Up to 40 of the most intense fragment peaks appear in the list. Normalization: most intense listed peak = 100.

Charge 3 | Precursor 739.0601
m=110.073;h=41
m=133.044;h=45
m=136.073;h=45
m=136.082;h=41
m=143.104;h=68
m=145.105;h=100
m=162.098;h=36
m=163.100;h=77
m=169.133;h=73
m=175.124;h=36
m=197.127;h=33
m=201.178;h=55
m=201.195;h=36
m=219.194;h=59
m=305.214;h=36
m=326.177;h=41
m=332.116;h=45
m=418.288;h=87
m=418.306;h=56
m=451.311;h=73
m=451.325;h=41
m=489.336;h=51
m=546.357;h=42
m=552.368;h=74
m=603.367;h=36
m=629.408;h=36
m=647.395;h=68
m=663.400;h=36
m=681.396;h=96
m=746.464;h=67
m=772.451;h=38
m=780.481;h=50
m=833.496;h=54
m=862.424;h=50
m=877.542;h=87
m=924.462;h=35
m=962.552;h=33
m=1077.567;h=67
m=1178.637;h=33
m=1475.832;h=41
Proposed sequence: [iTRAQ8plex]-IAGTVSEDTC[Carbamidomethyl]PVETK[iTRAQ8plex]
Reliability: confident
Not ruled out: none in contention
PTMs: an iTRAQ 8-plex tag on the N-terminus, carbamidomethylation on C10 and an iTRAQ 8-plex tag on K15
Theoretical neutral mass: 2214.1663 Da
Matched intensity: 42%
Bond coverage: 13 of 14
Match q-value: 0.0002
Identified fragments:
451.325: y1
552.368: y2
681.396: y3
780.481: y4
877.542: y5
489.336: b2
546.357: b3
647.395: b4
746.464: b5
833.496: b6
962.552: b7
1077.567: b8
1178.637: b9
663.400: y3-18
133.044: imm(C(cam))
305.214: cleaved tag

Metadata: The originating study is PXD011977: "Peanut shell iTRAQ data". Derived from Arachis hypogaea. Experimental condition: run type: fraction series; material: shell; extract: high-pH reversed-phase peptide fraction; itraq channels: mixed treatment conditions. Protein cleavage by trypsin. MS used: TripleTOF 5600.